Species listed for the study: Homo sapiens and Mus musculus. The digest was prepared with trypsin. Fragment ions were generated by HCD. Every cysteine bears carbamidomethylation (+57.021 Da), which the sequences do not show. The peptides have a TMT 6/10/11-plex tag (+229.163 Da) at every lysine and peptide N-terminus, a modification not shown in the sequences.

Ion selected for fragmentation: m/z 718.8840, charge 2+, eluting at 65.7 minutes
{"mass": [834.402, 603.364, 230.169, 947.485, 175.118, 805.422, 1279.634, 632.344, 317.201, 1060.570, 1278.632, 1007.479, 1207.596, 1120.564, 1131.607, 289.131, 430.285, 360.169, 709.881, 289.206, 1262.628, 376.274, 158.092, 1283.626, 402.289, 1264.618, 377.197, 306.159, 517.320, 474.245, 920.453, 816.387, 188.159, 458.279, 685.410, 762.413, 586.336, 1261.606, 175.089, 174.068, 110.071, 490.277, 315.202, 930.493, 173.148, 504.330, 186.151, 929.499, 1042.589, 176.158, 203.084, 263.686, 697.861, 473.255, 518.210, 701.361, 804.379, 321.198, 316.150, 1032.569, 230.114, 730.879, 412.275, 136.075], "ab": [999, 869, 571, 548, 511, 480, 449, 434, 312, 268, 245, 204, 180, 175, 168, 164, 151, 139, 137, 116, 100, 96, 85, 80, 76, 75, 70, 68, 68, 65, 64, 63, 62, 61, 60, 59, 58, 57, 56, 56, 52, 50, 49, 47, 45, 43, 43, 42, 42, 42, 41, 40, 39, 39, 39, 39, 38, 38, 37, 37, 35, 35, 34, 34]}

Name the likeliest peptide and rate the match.
SLSDSDLLAMR
Estimated probability: 99%

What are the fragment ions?
y(1) = 175.118, y(2) = 306.159, y(3) = 377.197, y(4) = 490.277, y(5) = 603.364, y(7) = 805.422, y(8) = 920.453, y(9) = 1007.479, y(10) = 1120.564, b(1) = 317.201, b(2) = 430.285, b(3) = 517.320, b(4) = 632.344, b(6) = 834.402, b(7) = 947.485, b(8) = 1060.570, b(9) = 1131.607, y(1)-NH3 = 158.092, y(2)-NH3 = 289.131, y(3)-NH3 = 360.169, y(4)-NH3 = 473.255, y(5)-NH3 = 586.336, b(2)-H2O = 412.275, b(5)-H2O = 701.361, b(6)-H2O = 816.387, a(1) = 289.206, a(2) = 402.289, a(8) = 1032.569, precursor-H2O 2+ = 709.881, internal AM-CO = 175.089, internal AM = 203.084, internal LSD = 316.150, cleaved tag = 230.169

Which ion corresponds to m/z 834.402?
What appears at m/z 834.402 is b(6), namely the first 6 residues (SLSDSD), charge 1+.

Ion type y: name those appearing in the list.
y1, y2, y3, y4, y5, y7, y8, y9 and y10.

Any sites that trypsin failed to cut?
No site was missed.

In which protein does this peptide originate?
Exostosin-like 3 (EXTL3, O43909, Homo sapiens), residues 499 to 509 (shared; other genes: 1).